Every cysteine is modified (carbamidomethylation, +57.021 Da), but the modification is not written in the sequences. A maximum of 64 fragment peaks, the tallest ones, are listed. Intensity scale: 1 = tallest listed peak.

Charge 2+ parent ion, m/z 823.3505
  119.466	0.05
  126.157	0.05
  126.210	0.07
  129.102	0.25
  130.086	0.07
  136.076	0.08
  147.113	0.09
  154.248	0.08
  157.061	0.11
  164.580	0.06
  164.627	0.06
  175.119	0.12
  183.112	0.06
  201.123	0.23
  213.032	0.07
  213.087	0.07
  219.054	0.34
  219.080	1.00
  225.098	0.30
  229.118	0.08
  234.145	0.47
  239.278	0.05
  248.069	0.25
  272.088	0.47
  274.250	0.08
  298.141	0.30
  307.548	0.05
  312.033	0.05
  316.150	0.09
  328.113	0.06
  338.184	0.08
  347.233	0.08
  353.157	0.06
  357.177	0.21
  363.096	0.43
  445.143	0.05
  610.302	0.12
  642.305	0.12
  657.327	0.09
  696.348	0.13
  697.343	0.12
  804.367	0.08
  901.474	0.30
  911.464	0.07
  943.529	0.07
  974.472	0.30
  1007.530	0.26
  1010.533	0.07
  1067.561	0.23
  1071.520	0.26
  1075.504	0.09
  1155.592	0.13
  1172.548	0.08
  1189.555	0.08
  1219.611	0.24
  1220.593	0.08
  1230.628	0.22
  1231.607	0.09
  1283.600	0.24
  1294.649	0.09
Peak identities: y1-18 (129.10) | y1-17 (130.09) | Imm-Y (136.08) | y1 (147.11) | y2 (234.15) | b2 (248.07) | int(DPD) (328.11) | b3 (363.10) | y11-64^2 (610.30) | y11^2 (642.31) | y5 (657.33) | y6 (804.37) | y9 (1071.52) | y11 (1283.60)
Candidates, best first:
  SCDPDGPLM[Oxidation]M[Oxidation]YISK (confidence 99%)
Modifications: oxidation on M9 and oxidation on M10
Monoisotopic mass: 1644.6834 Da
Precursor error: +1.9 ppm
Bonds covered: 7 of 13
From protein: Eukaryotic translation elongation factor 2 (eEF2, P13060)
Observed mass: 1644.686 Da
Stretches of unproven order: S1-C2, P4-D5, G6-L8, M10-I12

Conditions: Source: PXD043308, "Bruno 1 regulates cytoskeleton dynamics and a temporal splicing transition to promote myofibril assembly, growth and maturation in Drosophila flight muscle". Sample from Drosophila melanogaster. Proteins were digested with trypsin. Instrument: Q Exactive HF; fragmentation: HCD.